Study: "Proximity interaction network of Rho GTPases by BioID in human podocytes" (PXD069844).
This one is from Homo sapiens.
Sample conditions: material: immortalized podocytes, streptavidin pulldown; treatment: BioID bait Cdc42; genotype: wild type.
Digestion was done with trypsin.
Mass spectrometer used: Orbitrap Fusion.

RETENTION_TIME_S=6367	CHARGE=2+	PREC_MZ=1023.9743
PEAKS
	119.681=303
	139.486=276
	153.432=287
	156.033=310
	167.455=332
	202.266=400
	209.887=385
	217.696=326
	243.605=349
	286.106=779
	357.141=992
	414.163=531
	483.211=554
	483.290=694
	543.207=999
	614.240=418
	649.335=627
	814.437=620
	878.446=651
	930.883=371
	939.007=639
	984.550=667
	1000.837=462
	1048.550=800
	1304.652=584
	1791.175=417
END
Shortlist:
* [+27.9949]-EQAGEAEGAQAVTQLM[+15.9949]VDR (confidence 0.90)
Modifications: formylation on the N-terminus and oxidation on M16
Formula: C82H135N25O34S
Mass error: +0.8 ppm
Cleavages seen: 9 of 18
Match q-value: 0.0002
Stretches of unproven order: E1-Q2, G8-Q10, A11-V12, T13-Q14, L15-R19
Fragment assignments: 543.21 (b5); 357.14 (b3); 1048.55 (y9); 286.11 (b2); 984.55 (y9-64); 878.45 (y7); 649.34 (y5); 1304.65 (y12); 414.16 (b4); 614.24 (b6)